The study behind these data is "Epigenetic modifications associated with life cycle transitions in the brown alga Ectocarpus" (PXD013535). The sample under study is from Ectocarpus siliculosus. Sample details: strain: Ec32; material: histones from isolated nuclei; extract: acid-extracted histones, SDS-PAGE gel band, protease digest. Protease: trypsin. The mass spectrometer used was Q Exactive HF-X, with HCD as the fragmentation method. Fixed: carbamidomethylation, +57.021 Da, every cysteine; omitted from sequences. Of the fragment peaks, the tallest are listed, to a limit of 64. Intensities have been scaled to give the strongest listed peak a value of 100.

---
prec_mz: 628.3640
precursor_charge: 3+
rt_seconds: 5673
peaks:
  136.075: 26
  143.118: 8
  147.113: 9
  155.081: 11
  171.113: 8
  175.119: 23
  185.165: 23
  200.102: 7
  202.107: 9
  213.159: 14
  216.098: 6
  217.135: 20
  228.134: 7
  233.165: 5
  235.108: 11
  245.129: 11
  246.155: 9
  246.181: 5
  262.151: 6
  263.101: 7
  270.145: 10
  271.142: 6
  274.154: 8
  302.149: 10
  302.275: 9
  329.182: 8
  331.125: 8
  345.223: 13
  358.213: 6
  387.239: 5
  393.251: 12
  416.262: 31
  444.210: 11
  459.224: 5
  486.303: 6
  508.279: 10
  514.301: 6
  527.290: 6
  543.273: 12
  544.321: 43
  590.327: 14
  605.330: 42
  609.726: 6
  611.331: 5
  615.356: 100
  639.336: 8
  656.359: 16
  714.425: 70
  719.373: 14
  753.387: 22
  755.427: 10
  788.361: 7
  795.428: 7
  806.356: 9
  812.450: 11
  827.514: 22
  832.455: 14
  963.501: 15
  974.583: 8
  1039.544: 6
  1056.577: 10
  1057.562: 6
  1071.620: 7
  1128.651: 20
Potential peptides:
  VLDTNLVGPFLVAQAVAR	99%
PTMs: none; Chemical formula: C86H143N23O24; Calculated monoisotopic mass: 1882.0676 Da; Mass error: +1.3 ppm; Taxon: Ectocarpus siliculosus; Precursor neutral mass: 1882.070 Da; Order taken from the database: V1-L2, D3-N5
Peak assignments: 615.356 -> y6 | 714.425 -> y7 | 544.321 -> y5 | 416.262 -> y4 | 185.165 -> a2 | 175.119 -> y1 | 827.514 -> y8 | 217.135 -> PF-CO internal | 1128.651 -> y11 | 656.359 -> b6 | 213.159 -> b2 | 345.223 -> y3 | 543.273 -> b5 | 155.081 -> GP internal | 444.210 -> LDTN internal | 245.129 -> PF internal | 812.450 -> b8 | 755.427 -> b7 | 302.149 -> GPF internal | 1056.577 -> b10 | 246.155 -> y2 | 329.182 -> TNL internal | 974.583 -> y9 | 639.336 -> b6-NH3 | 331.125 -> DTN internal | 171.113 -> VA internal | 143.118 -> VA-CO internal | 1071.620 -> y10 | 200.102 -> AQ internal | 228.134 -> NL internal | 795.428 -> b8-NH3 | 216.098 -> TN internal | 271.142 -> AQA internal | 527.290 -> y5-NH3 | 358.213 -> PFL internal | 1039.544 -> b10-NH3